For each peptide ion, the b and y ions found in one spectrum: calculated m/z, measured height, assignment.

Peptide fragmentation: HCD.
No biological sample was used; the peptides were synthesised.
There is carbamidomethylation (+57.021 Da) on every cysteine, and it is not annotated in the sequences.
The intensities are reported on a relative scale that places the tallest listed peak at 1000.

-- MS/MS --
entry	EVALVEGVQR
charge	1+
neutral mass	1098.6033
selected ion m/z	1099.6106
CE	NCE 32
Ion m/z,I(rel),assignment
459.267,1000,y4
175.119,410,y1
300.155,310,b3
413.239,310,b4
970.568,270,y9
698.372,150,b7
512.308,140,b5
229.118,90,b2
303.178,80,y2
797.440,80,b8
641.350,70,b6
800.462,60,y7
871.500,50,y8
588.310,40,y5
687.378,40,y6

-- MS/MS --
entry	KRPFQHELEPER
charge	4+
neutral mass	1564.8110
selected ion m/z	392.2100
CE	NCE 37
Ion m/z,I(rel),assignment
401.214,1000,y3
175.119,700,y1
389.209,330,b9+++
304.162,290,y2
397.725,250,b6++
462.246,180,b7++
201.111,140,y3++
657.383,110,b5
530.257,100,y4
529.325,80,b4
643.341,70,y5
285.203,40,b2
265.166,30,b4++
518.788,20,b8++
772.384,20,y6
794.442,20,b6
329.195,10,b5++
455.225,10,y7++

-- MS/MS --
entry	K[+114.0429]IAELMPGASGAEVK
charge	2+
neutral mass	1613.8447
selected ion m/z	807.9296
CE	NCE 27
Ion m/z,I(rel),assignment
815.426,1000,y9
1259.630,700,y13
946.466,370,y10
800.433,300,b6
1188.593,230,y12
1059.550,220,y11
356.229,200,b2
427.266,170,b3
669.393,150,b5
556.309,90,b4
590.314,90,y6
147.113,60,y1
246.181,60,y2
1372.714,60,y14
718.373,50,y8
661.352,40,y7
375.224,30,y3
503.282,30,y5
446.261,20,y4

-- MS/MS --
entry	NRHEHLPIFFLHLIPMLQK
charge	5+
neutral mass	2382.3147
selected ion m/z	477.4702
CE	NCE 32
Ion m/z,I(rel),assignment
394.202,1000,b6++
337.660,770,b5++
514.609,720,b12+++
702.880,520,b11++
388.255,490,y3
646.338,470,b10++
442.728,360,b7++
616.349,350,y5
787.396,340,b6
499.270,330,b8++
552.304,270,b13+++
674.312,270,b5
572.804,240,b9++
771.410,230,b12++
147.113,190,y1
275.171,190,y2
519.296,190,y4
490.292,150,y8++
308.678,130,y5++
537.253,110,b4
842.517,90,y7
693.902,80,y11++
729.433,80,y6
620.368,70,y10++
589.998,60,b14+++
827.952,60,b13++
408.210,50,b3
659.378,50,y16+++
546.834,40,y9++
750.444,40,y12++
979.576,40,y8
194.631,20,y3++
271.151,20,b2
295.488,20,b7+++
884.494,20,b14++
1404.754,20,b11

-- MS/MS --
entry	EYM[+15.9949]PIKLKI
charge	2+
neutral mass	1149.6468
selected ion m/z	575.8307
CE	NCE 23
Ion m/z,I(rel),assignment
711.513,1000,y6
510.283,370,b8++
429.778,310,y7++
440.149,300,b3
858.548,220,y7
260.197,170,y2
511.309,160,y8++
501.376,150,y4
891.464,130,b7
293.113,120,b2
132.102,70,y1
373.281,70,y3
1019.559,70,b8
650.285,40,b5
356.260,20,y6++

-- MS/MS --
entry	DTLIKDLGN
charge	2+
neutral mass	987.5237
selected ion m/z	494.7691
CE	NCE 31
Ion m/z,I(rel),assignment
659.372,1000,y6
546.288,830,y5
772.456,550,y7
217.082,520,b2
133.061,430,y1
330.166,240,b3
190.082,190,y2
686.372,90,b6
418.193,80,y4
386.732,70,y7++
443.250,60,b4
799.456,60,b7
856.477,60,b8
303.166,30,y3

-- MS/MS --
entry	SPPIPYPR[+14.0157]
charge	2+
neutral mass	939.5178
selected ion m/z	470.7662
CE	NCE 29
Ion m/z,I(rel),assignment
756.440,1000,y6
546.303,610,y4
427.250,260,y7++
185.092,220,b2
282.145,140,b3
659.388,80,y5
395.229,50,b4
273.655,30,y4++
378.724,20,y6++
286.187,10,y2

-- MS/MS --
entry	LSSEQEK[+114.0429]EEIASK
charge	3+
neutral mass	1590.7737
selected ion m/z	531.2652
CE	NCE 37
Ion m/z,I(rel),assignment
305.182,1000,y3
234.145,960,y2
676.351,690,y6
418.266,430,y4
547.309,420,y5
147.113,390,y1
918.489,330,y7
1047.532,290,y8
201.123,280,b2
1175.590,120,y9
459.748,60,y7++
644.307,60,b10++
739.852,60,y12++
696.336,40,y11++
545.257,30,b5
652.820,30,y10++
1304.633,30,y10
417.198,20,b4
588.299,20,y9++
1174.522,20,b9

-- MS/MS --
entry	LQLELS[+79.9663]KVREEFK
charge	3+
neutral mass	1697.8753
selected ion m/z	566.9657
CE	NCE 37
Ion m/z,I(rel),assignment
242.150,1000,b2
294.181,640,y2
147.113,570,y1
807.436,310,y6
708.367,220,y5
935.531,180,y7
468.269,130,y7++
729.374,110,y11++
355.234,90,b3
423.224,80,y3
552.266,80,y4
703.358,30,b11++

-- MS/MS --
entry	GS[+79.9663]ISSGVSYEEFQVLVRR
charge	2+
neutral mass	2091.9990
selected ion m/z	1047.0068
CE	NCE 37
Ion m/z,I(rel),assignment
175.119,1000,y1
834.939,300,y14++
878.455,300,y15++
713.378,230,y11++
917.568,230,y7
1425.749,230,y11
791.423,210,y13++
934.997,200,y16++
669.862,160,y10++
762.912,160,y12++
1046.611,150,y8
543.373,130,y4
1175.653,130,y9
642.441,120,y5
588.330,100,y9++
770.500,100,y6
1338.716,100,y10
331.220,70,y2
430.288,70,y3

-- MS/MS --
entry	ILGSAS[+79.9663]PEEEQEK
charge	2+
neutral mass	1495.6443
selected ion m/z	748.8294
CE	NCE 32
Ion m/z,I(rel),assignment
888.395,1000,y7
227.175,390,b2
1270.484,380,y11
533.257,320,y4
662.299,250,y5
147.113,190,y1
1055.393,180,y8
284.197,160,b3
276.155,120,y2
404.214,110,y3
444.701,100,y7++
791.342,100,y6

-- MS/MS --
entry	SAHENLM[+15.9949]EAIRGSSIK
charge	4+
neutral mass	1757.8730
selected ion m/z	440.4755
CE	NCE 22
Ion m/z,I(rel),assignment
480.777,1000,y9++
554.295,640,y10++
539.221,250,b5
416.256,240,y8++
652.305,230,b6
407.560,220,y11+++
369.866,110,y10+++
380.737,90,y7++
400.174,90,b7++
534.275,60,y14+++
147.113,50,y1
326.656,30,b6++
464.695,30,b8++
557.954,30,y15+++
270.114,20,b5++
296.135,20,b3
425.178,20,b4
610.837,20,y11++
732.380,10,y13++

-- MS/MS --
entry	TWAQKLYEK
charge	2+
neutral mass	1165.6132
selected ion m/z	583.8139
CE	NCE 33
Ion m/z,I(rel),assignment
879.493,1000,y7
288.134,460,b2
680.398,220,y5
439.219,210,y3
552.303,210,y4
808.456,180,y6
147.113,170,y1
533.290,170,y8++
276.155,90,y2
359.171,80,b3
440.250,70,y7++
728.409,70,b6
891.472,50,b7
1065.573,40,y8
487.230,30,b4
615.325,20,b5
1020.515,20,b8

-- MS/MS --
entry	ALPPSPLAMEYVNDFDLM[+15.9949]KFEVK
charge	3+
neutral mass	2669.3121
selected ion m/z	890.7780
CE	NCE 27
Ion m/z,I(rel),assignment
1195.076,1000,y20++
1243.603,1000,y21++
246.181,500,y2
1103.034,500,y18++
185.128,250,b2
586.805,250,y9++